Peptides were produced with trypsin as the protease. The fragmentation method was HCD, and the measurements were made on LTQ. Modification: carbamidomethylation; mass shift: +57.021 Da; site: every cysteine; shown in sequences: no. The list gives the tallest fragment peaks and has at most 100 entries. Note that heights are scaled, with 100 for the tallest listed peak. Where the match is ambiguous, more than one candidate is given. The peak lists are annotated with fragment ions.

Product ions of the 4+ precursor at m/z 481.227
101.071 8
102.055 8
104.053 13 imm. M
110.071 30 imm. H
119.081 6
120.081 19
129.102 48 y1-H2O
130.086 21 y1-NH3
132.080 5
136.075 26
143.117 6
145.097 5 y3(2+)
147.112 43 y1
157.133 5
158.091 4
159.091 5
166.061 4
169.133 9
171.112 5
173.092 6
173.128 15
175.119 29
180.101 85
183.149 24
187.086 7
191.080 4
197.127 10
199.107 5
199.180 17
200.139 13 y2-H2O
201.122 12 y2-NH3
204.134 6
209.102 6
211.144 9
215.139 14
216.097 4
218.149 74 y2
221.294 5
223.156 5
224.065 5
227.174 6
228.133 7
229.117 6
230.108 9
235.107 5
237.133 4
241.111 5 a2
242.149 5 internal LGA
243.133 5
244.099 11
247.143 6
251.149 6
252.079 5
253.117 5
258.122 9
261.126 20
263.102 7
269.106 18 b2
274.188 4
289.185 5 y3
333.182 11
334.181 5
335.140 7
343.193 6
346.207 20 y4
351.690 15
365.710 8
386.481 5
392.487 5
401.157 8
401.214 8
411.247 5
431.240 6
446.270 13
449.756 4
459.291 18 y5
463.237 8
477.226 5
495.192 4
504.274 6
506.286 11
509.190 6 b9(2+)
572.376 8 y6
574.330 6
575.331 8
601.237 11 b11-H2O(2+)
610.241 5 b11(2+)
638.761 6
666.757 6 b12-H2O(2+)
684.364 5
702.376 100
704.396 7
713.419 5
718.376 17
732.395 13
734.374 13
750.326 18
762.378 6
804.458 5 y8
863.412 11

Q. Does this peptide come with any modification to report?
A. No, none to report.

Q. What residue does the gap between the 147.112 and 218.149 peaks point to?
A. The step is 71.037; alanine (A) has residue mass 71.037 and matches it.

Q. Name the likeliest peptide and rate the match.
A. MHACGHDAHTTMLLGAAK
Confidence: 98%

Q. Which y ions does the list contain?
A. y1, y2, y3, y4, y5, y6 and y8.

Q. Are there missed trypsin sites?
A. It has none.

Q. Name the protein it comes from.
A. IAA-amino acid hydrolase ILR1-like 4 (ILL4, O04373), residues 131 to 148; number of other genes with the same peptide: 7.